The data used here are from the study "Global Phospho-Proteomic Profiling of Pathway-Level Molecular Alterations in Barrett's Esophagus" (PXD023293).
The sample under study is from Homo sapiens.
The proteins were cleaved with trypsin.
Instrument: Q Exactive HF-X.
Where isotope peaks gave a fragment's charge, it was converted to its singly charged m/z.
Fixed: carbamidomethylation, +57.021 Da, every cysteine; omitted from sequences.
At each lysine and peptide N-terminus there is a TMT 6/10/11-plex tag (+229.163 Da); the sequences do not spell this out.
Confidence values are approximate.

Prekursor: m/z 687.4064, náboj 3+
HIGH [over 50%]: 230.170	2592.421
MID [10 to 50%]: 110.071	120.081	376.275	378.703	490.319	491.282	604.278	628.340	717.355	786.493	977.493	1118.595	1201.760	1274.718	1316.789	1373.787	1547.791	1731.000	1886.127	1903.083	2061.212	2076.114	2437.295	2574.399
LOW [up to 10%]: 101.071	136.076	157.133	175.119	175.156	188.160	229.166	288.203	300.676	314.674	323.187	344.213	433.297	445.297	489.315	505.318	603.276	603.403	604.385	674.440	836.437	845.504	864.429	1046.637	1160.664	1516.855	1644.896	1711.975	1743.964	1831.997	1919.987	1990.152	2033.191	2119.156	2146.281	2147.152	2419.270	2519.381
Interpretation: AQLMKEDPELAK - uncertain, 60%
Interpreted peaks:
| m/z | ion |
|---|---|
| 376.28 | y1 |
| 786.49 | y5 |
| 1274.72 | b7 |
| 101.07 | immonium Q |
| 230.17 | cleaved tag |